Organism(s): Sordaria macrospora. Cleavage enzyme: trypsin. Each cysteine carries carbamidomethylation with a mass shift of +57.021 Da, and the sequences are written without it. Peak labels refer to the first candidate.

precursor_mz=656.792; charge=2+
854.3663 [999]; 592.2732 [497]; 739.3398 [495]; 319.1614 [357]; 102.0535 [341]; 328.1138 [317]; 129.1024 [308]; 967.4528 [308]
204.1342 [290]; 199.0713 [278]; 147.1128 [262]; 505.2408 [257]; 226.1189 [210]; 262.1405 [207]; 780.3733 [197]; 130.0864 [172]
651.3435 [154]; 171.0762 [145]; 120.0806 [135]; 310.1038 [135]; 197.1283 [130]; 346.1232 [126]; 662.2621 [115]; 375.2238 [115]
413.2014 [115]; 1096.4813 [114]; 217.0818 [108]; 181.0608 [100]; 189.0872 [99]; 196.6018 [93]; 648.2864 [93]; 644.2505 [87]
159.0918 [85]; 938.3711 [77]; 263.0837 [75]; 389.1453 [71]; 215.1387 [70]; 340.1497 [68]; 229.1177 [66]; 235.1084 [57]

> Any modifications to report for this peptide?
Yes, modified as follows: deamidation on N9.

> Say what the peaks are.
y1 +K = 147.11 | y2 +G = 204.13 | y3 +N[Deamidated] = 319.16 | y4 +W = 505.24 | y5 +S = 592.27 | y6 +F = 739.34 | y7 +D = 854.37 | y8 +I = 967.45 | b2 +ES = 217.08 | b3 +E = 346.12 | y1-H2O = 129.10 | y1-NH3 = 130.09 | b2-H2O = 199.07 | b3-H2O = 328.11 | a1 = 102.05 | a2 = 189.09 | internal ID = 229.12 | internal FS = 235.11 | internal SWN[Deamidated] = 389.15 | imm F = 120.08 | imm W = 159.09

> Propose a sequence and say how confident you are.
ESEIDFSWN[Deamidated]GK
Probability correct: 0.99

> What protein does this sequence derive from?
alpha-glucosidase (SMACR_08660, A0A8S8ZKC9), residues 816 to 826.

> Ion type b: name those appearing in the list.
b2 and b3.